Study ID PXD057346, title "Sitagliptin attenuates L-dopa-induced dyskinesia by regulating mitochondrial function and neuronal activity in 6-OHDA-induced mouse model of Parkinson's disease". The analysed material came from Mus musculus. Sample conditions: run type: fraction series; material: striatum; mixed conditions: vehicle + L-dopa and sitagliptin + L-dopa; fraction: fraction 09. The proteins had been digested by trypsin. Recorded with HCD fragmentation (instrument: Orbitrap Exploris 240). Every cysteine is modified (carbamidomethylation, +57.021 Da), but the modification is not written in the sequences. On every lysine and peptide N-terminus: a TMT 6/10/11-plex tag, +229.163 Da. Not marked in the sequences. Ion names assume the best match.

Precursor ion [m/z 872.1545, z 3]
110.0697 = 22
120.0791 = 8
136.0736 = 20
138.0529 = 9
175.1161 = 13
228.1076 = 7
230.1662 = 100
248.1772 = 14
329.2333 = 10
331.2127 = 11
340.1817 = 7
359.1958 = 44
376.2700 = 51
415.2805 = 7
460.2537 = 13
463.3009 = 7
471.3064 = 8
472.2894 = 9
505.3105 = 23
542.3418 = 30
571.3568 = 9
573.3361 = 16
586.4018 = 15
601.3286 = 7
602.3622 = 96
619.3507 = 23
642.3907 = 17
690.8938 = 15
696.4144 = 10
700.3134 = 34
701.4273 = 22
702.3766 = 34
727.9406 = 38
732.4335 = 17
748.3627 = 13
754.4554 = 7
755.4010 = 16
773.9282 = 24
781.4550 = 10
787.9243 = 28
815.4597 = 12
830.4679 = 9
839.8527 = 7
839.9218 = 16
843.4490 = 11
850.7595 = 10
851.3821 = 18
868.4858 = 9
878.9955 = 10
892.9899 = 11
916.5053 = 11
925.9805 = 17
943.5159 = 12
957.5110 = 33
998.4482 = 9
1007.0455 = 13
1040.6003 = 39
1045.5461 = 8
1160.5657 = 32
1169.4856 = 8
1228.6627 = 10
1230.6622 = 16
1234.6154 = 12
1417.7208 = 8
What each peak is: {"376.2700": "y(1)", "505.3105": "y(2)", "602.3622": "y(3)", "701.4273": "y(4)", "830.4679": "y(5)", "1040.6003": "y(7)", "727.9406": "y(9)^2", "460.2537": "b(2)", "573.3361": "b(3)", "702.3766": "b(4)", "815.4597": "b(5)", "916.5053": "b(6)", "1045.5461": "b(7)", "1160.5657": "b(8)", "787.9243": "b(10)^2", "892.9899": "b(12)^2", "957.5110": "b(13)^2", "1007.0455": "b(14)^2", "331.2127": "a(1)", "340.1817": "int. PLE", "415.2805": "int. GK", "230.1662": "whole tag"}
Sequences that fit:
#1 ETIELTEDGKPLEVPEK 95%
Mods: only the fixed ones
Elemental formula: C108[13C]12H199N22[15N]3O38
Calculated monoisotopic mass: 2613.4721 Da
Intensity explained: 51%
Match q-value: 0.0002
From protein: Vesicular glutamate transporter 2 (Slc17a6, Q8BLE7)
Protein positions: 39-55
Species: Mus musculus
Precursor neutral mass: 2613.442 Da
Order not shown by the fragments: E1-T2, G9-K10, P11-L12